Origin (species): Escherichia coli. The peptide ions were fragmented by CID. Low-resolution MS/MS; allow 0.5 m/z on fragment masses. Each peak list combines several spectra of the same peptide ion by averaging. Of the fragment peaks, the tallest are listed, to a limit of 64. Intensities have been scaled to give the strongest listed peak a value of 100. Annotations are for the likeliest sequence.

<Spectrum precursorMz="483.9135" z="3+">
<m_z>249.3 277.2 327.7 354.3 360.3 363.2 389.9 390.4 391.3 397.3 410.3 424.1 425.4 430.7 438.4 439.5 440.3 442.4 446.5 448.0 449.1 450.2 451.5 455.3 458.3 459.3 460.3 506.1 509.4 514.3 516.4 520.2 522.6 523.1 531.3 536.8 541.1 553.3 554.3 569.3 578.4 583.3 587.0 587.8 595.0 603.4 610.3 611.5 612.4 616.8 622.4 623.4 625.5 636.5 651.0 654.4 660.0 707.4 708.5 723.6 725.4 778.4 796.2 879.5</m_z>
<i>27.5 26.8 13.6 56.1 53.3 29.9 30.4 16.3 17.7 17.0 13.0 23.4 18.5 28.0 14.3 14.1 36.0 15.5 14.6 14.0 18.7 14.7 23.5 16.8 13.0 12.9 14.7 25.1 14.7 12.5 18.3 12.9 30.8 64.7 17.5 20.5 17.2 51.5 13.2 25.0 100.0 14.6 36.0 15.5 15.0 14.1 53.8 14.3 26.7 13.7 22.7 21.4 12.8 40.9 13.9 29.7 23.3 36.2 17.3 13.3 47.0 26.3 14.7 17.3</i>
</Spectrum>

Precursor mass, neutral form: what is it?
1448.719 Da, the result of (m/z minus 1.00728) times 3.

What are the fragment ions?
360.3,y4
610.3,y6
506.1,y10^2
277.2,b2
440.3,b3
553.3,b4
654.4,b5
616.8,b11^2
354.3,b6-H2O^2 or y7-H2O^2
363.2,y7^2 or b6^2
725.4,y7 or b6
554.3,b4 13C

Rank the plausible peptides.
IYYITADSYAAAK
Confidence in the match: 99%

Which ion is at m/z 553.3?
The peak at m/z 553.3 comes from b4, that is, the first 4 residues (IYYI), charge 1+.